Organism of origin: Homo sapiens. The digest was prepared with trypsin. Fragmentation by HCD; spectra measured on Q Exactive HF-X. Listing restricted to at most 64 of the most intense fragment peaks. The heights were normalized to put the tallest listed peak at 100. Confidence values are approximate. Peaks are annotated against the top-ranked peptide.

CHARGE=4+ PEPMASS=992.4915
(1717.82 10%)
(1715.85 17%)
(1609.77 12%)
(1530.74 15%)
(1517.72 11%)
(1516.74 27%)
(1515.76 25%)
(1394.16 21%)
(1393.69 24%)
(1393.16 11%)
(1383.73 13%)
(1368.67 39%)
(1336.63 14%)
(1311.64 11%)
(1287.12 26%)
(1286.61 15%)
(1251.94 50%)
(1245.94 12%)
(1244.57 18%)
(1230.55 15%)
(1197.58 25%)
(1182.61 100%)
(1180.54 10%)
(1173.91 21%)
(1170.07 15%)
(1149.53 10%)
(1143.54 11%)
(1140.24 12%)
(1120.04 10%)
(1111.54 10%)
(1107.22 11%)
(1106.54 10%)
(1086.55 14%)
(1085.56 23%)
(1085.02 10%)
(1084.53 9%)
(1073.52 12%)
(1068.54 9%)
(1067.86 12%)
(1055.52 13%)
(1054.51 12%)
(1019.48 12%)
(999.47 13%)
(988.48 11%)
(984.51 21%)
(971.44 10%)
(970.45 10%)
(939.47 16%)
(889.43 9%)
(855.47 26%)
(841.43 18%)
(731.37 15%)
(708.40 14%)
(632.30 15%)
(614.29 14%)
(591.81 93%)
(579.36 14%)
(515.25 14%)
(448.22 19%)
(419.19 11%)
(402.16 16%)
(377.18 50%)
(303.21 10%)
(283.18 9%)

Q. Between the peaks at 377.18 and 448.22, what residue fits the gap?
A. Observed 71.04, residue mass 71.04, matched to alanine (A).

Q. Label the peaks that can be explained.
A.
mz,ion
303.21,y2 +RK
579.36,y4 +YL
708.40,y5 +E
855.47,y6 +F
984.51,y7 +E
1085.56,y8 +T
1182.61,y9 +P
591.81,y9 2+
1311.64,y10 +E
1368.67,y11 +G
1515.76,y12 +F
1715.85,y14 +SL
1084.53,y18 2+
1336.63,y23 2+
988.48,y25 3+ +YK
1530.74,y26 2+ +P
1054.51,y27 3+ +T
1609.77,y28 2+ +G
1073.52,y28 3+
1106.54,y29 3+ +V
1140.24,y30 3+ +T
1173.91,y31 3+ +T
1197.58,y32 3+ +A
1251.94,y33 3+ +Y
377.18,b3 +NVY
448.22,b4 +A
1170.07,b22 2+
1393.16,b26 2+
1068.54,y8-NH3
632.30,b6-H2O
731.37,b7-H2O
889.43,b9-H2O
419.19,internal GTPY

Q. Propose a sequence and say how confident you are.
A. {"NVYATTVGTPYKGGNLYHTDVSLFGEPTEFEYLRK": 0.99}